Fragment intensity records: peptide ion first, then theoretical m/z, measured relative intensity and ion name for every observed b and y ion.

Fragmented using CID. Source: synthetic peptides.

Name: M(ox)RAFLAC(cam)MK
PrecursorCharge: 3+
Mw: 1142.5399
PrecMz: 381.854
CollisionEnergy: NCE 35
mz: [147.113, 152.576, 188.094, 219.596, 255.114, 261.628, 278.153, 304.144, 311.656, 318.170, 353.689, 375.181, 385.190, 420.709, 433.704, 438.184, 499.224, 509.221, 522.249, 622.305, 635.333, 706.370, 866.401]
intensity: [7.00, 0.37, 0.92, 2.82, 22.06, 8.98, 3.81, 66.85, 29.00, 56.54, 27.32, 24.06, 1.15, 2.29, 2.75, 24.05, 5.68, 100.00, 60.84, 18.13, 15.44, 0.63, 0.19]
ann: ["y1", "b2²⁺", "b3²⁺", "y3²⁺", "y4²⁺", "b4²⁺", "y2", "b2", "y5²⁺", "b5²⁺", "b6²⁺", "b3", "y6²⁺", "y7²⁺", "b7²⁺", "y3", "b8²⁺", "y4", "b4", "y5", "b5", "b6", "b7"]

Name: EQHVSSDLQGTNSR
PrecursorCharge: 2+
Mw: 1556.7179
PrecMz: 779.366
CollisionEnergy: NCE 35
mz: [258.108, 262.151, 376.194, 392.167, 395.167, 477.242, 494.236, 512.738, 534.263, 581.268, 582.286, 650.816, 662.322, 668.300, 714.845, 775.406, 783.327, 890.433, 896.411, 977.465, 1024.469, 1064.497, 1081.491, 1163.565, 1182.539, 1296.582, 1300.624, 1383.614]
intensity: [0.36, 1.27, 4.90, 0.06, 15.99, 8.76, 17.61, 0.16, 29.17, 5.06, 1.43, 70.65, 13.23, 2.19, 6.25, 4.33, 0.96, 10.28, 6.52, 19.26, 11.43, 100.00, 1.36, 22.50, 3.42, 0.57, 4.75, 1.21]
ann: ["b2", "y2", "y3", "b7²⁺", "b3", "y4", "b4", "b9²⁺", "y5", "b5", "y11²⁺", "y12²⁺", "y6", "b6", "y13²⁺", "y7", "b7", "y8", "b8", "y9", "b9", "y10", "b10", "y11", "b11", "b12", "y12", "b13"]

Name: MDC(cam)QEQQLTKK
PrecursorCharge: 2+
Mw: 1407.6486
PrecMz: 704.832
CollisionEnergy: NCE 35
mz: [247.075, 275.208, 309.203, 373.232, 376.255, 407.105, 489.340, 501.783, 535.164, 581.798, 617.398, 631.779, 639.311, 664.207, 745.457, 792.265, 874.499, 920.324, 1002.558, 1033.408, 1134.455, 1162.589, 1262.550, 1277.615]
intensity: [2.51, 5.71, 0.42, 0.36, 10.56, 4.12, 10.46, 0.63, 2.98, 100.00, 8.44, 0.86, 16.38, 9.26, 15.37, 3.41, 20.98, 5.22, 9.07, 6.58, 6.38, 2.17, 2.30, 1.77]
ann: ["b2", "y2", "y5²⁺", "y6²⁺", "y3", "b3", "y4", "y8²⁺", "b4", "y9²⁺", "y5", "b10²⁺", "y10²⁺", "b5", "y6", "b6", "y7", "b7", "y8", "b8", "b9", "y9", "b10", "y10"]